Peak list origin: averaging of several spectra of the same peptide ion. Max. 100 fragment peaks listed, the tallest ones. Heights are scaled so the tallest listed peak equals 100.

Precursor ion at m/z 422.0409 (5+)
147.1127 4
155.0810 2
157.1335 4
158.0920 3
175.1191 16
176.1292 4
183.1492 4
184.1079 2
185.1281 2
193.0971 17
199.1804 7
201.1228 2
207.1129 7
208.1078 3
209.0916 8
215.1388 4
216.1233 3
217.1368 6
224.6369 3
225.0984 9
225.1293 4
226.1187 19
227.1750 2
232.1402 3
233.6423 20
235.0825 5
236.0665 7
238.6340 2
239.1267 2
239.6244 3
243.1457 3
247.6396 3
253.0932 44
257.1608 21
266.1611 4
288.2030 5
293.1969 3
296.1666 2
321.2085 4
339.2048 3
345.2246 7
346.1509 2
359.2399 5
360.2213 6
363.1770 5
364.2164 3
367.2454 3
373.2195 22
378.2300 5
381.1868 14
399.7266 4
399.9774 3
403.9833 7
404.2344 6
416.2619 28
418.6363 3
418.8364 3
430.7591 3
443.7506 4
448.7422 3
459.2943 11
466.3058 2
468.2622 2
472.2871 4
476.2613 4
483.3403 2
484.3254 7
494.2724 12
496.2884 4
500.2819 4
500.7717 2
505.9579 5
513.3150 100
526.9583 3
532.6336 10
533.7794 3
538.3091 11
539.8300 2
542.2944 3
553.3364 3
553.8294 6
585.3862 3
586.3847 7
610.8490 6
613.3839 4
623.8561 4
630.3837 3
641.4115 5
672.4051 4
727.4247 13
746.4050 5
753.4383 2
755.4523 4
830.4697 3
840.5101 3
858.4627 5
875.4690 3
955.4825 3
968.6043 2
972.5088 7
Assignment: DHKLPIRVFNMNKPGALR (0.99)
Elemental formula: C94H156N30O23S; Calculated mass: 2105.1680 Da; Cleavages seen: 15 of 17; Protein's organism: Escherichia coli; Order not shown by the fragments: D1-H2, V8-F9
Ion assignments: y1 175.1191, y2 288.2030, y3 359.2399, y4 416.2619, y5 513.3150, y5(2+) 257.1608, y6 641.4115, y6(2+) 321.2085, y7 755.4523, y7(2+) 378.2300, y8(2+) 443.7506, y9(2+) 500.7717, y12(3+) 468.2622, y13(3+) 505.9579, y14(3+) 538.3091, b2 253.0932, b3 381.1868, b4 494.2724, b4(2+) 247.6396, b5(2+) 296.1666, b7(2+) 430.7591, b9(2+) 553.8294, b10(2+) 610.8490, y1-17 158.0920, y5-17 496.2884, b2-18 235.0825, b3-18 363.1770, b4-18 476.2613, b4-18(2+) 238.6340, b4-17(2+) 239.1267, a2 225.0984, precursor-17(5+) 418.6363, int(PG) 155.0810, int(AL-28) 157.1335, int(AL) 185.1281, int(PGA) 226.1187, int(NK) 243.1457, int(HK) 266.1611, int(PGAL) 339.2048, int(PIR) 367.2454, int(PIRVF) 613.3839, int(PIRVFN) 727.4247, precursor-17(5+)+i 418.8364

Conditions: The sample was prepared from Escherichia coli. Fragmented using HCD.